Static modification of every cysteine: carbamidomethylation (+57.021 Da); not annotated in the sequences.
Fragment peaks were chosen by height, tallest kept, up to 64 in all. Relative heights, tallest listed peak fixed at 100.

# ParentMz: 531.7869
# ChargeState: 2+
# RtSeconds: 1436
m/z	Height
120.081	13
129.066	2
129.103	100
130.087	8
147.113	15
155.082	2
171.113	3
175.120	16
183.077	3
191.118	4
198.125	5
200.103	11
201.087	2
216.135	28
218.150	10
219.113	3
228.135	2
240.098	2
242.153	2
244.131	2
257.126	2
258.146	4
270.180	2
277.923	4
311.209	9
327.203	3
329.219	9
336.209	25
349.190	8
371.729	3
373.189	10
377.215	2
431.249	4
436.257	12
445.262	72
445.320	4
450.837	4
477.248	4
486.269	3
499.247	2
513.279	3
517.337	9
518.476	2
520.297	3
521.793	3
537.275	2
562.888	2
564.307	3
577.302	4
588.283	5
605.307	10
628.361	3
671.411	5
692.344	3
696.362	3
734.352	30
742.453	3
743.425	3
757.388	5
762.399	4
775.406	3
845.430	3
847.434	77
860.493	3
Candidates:
* SKLEQQMAK (almost certain)
Mods: none | Theoretical neutral mass: 1061.5539 Da | Explained intensity: 53% | Species: Homo sapiens | Neutral mass: 1061.559 Da | Order taken from the database: S1-K2
Peaks accounted for:
  129.103 y1-H2O
  847.434 y7
  734.352 y6
  216.135 b2
  147.113 y1
  605.307 y5
  218.150 y2
  329.219 b3
  311.209 b3-H2O
  130.087 y1-NH3
  349.190 y3
  198.125 b2-H2O
  588.283 y5-NH3
  477.248 y4
  696.362 b6-H2O

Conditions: Source organism: Homo sapiens. Fragmentation: HCD.